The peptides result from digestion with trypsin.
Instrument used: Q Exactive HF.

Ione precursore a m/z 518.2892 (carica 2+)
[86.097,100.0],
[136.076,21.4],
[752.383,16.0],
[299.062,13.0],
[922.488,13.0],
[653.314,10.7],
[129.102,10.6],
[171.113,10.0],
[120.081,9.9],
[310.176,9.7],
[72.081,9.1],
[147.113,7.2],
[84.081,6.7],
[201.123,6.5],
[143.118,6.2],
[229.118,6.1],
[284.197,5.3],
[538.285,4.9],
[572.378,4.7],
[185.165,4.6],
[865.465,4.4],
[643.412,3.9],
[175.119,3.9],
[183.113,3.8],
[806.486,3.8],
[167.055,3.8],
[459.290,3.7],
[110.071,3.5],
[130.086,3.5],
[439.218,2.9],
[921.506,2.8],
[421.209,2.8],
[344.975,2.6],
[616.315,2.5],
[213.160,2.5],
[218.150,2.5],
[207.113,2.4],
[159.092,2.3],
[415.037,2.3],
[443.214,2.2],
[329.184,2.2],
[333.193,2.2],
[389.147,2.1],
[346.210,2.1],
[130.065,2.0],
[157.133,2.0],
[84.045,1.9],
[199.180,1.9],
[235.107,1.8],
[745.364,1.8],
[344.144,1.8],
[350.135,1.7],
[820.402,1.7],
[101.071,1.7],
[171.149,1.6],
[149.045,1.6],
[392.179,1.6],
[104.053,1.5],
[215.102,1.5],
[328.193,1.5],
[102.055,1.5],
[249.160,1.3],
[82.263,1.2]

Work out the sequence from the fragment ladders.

The neutral mass of the precursor (m/z 518.2892, 2+) is 1034.564 Da.

y-ion ladder, read starting at the C-terminus, from H2O plus a proton (19.018):
y1 147.113: +128.095 = K
y2 310.176: +163.063 = Y
y3 439.218: +129.042 = E
y4 538.285: +99.067 = V
y5 653.314: +115.029 = D
y6 752.383: +99.069 = V
y7 865.465: +113.082 = L/I
y8 922.488: +57.023 = G
Between the last y ion and the whole peptide (MH+): 113.08 = L/I

b series (read from the N-terminus; start 1.007, a proton):
b2 171.113: +170.106 = a gap consistent with A + V, or G + L/I
b3 284.197: +113.084 = L/I

Peptide match LGIVDVEYK; calc. mass 1034.565 Da. The steps do not tell L from I, so the letters chosen there are not shown by the ladders.

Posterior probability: 0.99
Labelled peaks: 72.081 is immonium V, 84.045 is immonium E-H2O, 84.081 is immonium K-NH3, 86.097 is immonium L/I, 102.055 is immonium E, 129.102 is y1-H2O, 130.086 is y1-NH3, 136.076 is immonium Y, 143.118 is a2, 147.113 is y1, 171.113 is b2, 185.165 is int IV-CO, 201.123 is int VE-CO, 213.160 is int IV, 215.102 is int VD, 229.118 is int VE, 284.197 is b3, 310.176 is y2, 344.144 is int DVE, 392.179 is int VEY, 421.209 is y3-H2O, 439.218 is y3, 443.214 is int VDVE, 538.285 is y4, 653.314 is y5, 752.383 is y6, 865.465 is y7, 922.488 is y8